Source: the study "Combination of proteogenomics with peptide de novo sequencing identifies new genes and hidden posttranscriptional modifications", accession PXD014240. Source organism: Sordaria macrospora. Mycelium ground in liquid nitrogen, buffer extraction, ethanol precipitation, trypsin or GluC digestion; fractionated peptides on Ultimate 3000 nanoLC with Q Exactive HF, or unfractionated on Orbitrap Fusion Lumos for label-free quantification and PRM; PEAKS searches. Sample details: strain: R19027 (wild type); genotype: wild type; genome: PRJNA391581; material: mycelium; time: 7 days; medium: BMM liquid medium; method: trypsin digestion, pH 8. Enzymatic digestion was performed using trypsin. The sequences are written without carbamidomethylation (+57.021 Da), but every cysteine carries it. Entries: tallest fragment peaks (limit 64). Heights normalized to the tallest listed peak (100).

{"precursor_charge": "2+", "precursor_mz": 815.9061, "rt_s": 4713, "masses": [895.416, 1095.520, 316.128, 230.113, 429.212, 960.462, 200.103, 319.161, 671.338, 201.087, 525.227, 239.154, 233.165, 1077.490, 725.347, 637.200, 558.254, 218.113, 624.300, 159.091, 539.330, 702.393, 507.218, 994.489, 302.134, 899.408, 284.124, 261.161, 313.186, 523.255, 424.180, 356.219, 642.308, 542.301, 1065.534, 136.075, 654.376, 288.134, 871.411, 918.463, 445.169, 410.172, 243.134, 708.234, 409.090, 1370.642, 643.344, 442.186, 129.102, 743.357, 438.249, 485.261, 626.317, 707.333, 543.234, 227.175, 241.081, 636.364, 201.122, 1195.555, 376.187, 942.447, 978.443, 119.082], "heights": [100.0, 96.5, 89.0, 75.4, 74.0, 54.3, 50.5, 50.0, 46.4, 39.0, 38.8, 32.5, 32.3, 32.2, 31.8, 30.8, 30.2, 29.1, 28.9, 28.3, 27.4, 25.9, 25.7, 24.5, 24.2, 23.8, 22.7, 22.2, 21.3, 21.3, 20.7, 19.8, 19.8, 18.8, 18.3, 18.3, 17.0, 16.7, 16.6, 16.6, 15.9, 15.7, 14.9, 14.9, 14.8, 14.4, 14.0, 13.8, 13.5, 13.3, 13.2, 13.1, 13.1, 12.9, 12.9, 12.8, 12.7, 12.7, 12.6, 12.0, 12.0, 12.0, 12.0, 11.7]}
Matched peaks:
| m/z | ion |
|---|---|
| 218.113 | y2 |
| 319.161 | y3 |
| 960.462 | y10 |
| 316.128 | b2 |
| 429.212 | b3 |
| 542.301 | b4 |
| 671.338 | b5 |
| 200.103 | y2-H2O |
| 201.087 | y2-NH3 |
| 302.134 | y3-NH3 |
| 942.447 | y10-H2O |
| 1195.555 | b11-H2O |
| 288.134 | a2 |
| 643.344 | a5 |
| 284.124 | PAD internal |
| 356.219 | ELL internal |
| 485.261 | ELLE internal |
| 159.091 | imm. W |
Possible peptides:
1) WELLEPADGTTVTQA (high, 90%)
Mods: none
Chemical formula: C72H111N17O26
Calculated mass: 1629.7886 Da
Mass error: +5.5 ppm
Explained intensity: 35%
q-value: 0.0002
From protein: Homoserine kinase (SMACR_07850, A0A8S8ZLQ3)
Residues: 345-359
Observed mass: 1629.798 Da
Order not shown by the fragments: W1-E2, P6-V12, Q14-A15